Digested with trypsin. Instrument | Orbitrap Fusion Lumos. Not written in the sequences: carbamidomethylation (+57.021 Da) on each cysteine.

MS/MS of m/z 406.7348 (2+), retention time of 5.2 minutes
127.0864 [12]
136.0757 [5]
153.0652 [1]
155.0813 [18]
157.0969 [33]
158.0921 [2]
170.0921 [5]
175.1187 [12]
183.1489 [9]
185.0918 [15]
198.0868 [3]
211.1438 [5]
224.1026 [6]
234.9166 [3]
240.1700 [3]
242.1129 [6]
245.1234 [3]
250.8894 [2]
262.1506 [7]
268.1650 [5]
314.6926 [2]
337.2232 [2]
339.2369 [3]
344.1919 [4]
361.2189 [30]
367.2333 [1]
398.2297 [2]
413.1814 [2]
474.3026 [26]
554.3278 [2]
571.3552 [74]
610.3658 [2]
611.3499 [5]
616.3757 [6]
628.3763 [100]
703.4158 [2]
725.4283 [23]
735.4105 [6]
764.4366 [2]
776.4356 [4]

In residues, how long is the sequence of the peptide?
Peptide length = 8 residues.

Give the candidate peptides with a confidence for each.
1. SPGPIVSR, high

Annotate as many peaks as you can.
  628.3763 y6
  571.3552 y5
  157.0969 a2
  361.2189 y3
  474.3026 y4
  725.4283 y7
  155.0813 int(PG)
  185.0918 b2
  175.1187 y1
  127.0864 int(PG-CO)
  183.1489 int(PI-CO)
  262.1506 y2
  224.1026 b3-H2O
  242.1129 b3
  611.3499 y6-NH3
  268.1650 int(GPI)
  211.1438 int(PI)
  344.1919 y3-NH3
  245.1234 y2-NH3
  610.3658 y6-H2O
  158.0921 y1-NH3
  314.6926 y6²⁺
  554.3278 y5-NH3
  367.2333 int(GPIV)